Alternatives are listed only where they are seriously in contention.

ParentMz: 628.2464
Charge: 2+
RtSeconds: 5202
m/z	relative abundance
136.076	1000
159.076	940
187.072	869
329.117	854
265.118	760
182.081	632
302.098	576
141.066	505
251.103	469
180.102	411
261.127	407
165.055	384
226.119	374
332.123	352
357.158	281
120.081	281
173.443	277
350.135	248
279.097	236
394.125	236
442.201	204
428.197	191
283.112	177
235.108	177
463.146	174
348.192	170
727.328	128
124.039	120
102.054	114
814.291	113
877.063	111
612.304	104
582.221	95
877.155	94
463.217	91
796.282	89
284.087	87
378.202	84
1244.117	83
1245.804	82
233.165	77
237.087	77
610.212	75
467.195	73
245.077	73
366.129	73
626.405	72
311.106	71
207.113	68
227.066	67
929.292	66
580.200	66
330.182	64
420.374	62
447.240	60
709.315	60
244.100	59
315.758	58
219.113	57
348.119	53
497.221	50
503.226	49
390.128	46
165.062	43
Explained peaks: {"y1": 182.081, "y2": 329.117, "y3": 442.201, "b2": 187.072, "b3": 302.098, "b7": 814.291, "y2-CH4SO": 265.118, "y2-H2O": 311.106, "y3-CH4SO": 378.202, "y5-CH4SO": 612.304, "y6-CH4SO": 727.328, "b3-H2O": 284.087, "b7-H2O": 796.282, "a2": 159.076, "internal-SF-CO": 207.113, "internal-ED-H2O": 227.066, "internal-SF": 235.108, "internal-ED": 245.077, "internal-DY-CO": 251.103, "internal-LM(ox)": 261.127, "internal-DY": 279.097, "internal-SFL-H2O": 330.182, "internal-DSF-H2O": 332.123, "internal-YDS-H2O": 348.119, "internal-SFL": 348.192, "internal-DSF": 350.135, "internal-YDS": 366.129, "internal-DYD": 394.125, "internal-DSFL": 463.217, "E immonium": 102.054, "F immonium": 120.081, "Y immonium": 136.076}
Best candidate: GEDYDSFLM(ox)Y
Match probability: 0.99
Other possibilities: none found
PTMs: oxidation on M9
Calculated mass: 1254.4751 Da
Error: +2.5 ppm
Order taken from the database: G1-E2, Y4-F7

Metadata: The sample was sourced from Homo sapiens. No digest: the peptides were measured without adding a protease. The measurements were made on Orbitrap Fusion.